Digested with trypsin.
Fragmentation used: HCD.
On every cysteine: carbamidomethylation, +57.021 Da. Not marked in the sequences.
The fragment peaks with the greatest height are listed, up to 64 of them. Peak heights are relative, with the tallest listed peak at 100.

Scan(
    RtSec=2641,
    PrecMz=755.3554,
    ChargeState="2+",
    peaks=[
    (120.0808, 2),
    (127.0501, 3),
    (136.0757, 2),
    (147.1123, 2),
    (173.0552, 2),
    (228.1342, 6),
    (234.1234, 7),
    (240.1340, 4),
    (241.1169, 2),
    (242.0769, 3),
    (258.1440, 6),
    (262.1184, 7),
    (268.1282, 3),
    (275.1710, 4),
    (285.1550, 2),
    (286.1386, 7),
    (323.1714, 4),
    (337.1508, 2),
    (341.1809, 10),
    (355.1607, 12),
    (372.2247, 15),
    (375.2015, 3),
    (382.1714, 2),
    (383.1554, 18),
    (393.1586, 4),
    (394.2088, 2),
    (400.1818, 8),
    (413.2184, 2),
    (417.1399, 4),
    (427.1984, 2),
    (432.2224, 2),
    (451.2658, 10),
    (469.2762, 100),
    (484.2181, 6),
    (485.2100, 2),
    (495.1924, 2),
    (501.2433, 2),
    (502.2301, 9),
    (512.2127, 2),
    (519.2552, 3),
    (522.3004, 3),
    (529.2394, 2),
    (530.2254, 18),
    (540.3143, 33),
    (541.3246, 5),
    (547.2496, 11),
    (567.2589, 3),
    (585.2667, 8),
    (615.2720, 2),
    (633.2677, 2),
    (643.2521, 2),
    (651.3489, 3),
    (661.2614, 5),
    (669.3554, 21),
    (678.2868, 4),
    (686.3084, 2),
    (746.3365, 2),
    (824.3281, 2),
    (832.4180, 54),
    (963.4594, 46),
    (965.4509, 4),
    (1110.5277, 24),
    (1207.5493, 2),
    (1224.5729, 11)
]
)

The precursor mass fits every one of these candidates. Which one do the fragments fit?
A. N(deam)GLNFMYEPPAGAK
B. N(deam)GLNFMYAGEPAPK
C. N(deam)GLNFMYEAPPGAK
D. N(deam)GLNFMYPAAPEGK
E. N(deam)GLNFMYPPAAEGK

C
b and y ion matches: 13 for A, 11 for B, 15 for C, 11 for D and 11 for E.

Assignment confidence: very strong, 99%
Identified fragments: 120.0808 -> imm F, 136.0757 -> imm Y, 147.1123 -> y1, 173.0552 -> b2, 228.1342 -> internal LN, 234.1234 -> internal NF-CO, 258.1440 -> a3, 262.1184 -> internal NF, 268.1282 -> b3-H2O, 275.1710 -> y3, 285.1550 -> internal GLN, 286.1386 -> b3, 323.1714 -> internal APPG, 372.2247 -> y4, 375.2015 -> internal LNF, 382.1714 -> b4-H2O, 383.1554 -> b4-NH3, 393.1586 -> internal NFM, 400.1818 -> b4, 432.2224 -> internal GLNF, 469.2762 -> y5, 495.1924 -> internal MYEA, 519.2552 -> a5, 529.2394 -> b5-H2O, 530.2254 -> b5-NH3, 540.3143 -> y6, 547.2496 -> b5, 651.3489 -> y7-H2O, 661.2614 -> b6-NH3, 669.3554 -> y7, 678.2868 -> b6, 824.3281 -> b7-NH3, 832.4180 -> y8, 963.4594 -> y9, 1110.5277 -> y10, 1207.5493 -> y11-NH3, 1224.5729 -> y11